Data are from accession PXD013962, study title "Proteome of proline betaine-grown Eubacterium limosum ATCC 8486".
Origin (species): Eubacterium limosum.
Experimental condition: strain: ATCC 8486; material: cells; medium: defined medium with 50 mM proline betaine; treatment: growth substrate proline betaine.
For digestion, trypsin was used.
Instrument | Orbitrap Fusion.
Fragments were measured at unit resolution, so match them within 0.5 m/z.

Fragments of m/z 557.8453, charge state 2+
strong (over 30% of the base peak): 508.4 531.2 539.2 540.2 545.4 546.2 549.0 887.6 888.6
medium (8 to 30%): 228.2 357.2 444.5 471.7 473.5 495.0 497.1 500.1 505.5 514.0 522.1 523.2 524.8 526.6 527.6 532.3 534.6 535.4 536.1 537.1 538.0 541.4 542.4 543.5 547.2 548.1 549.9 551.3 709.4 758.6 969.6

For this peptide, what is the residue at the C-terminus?
K = lysine.

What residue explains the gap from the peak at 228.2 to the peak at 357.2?
gap=129.0; residue=glutamate (E); residue mass=129.0

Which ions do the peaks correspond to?
b2 = 228.2, b3 = 357.2, y4 or y8^2+ = 444.5, y9^2+ = 508.4, y5 = 545.4, p-H2O^2+ = 549.0, y7 = 758.6, y8 = 887.6, y8 isotope = 888.6

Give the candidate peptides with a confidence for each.
1. VKENVTVVVK: 0.99

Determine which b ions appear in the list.
b2 and b3.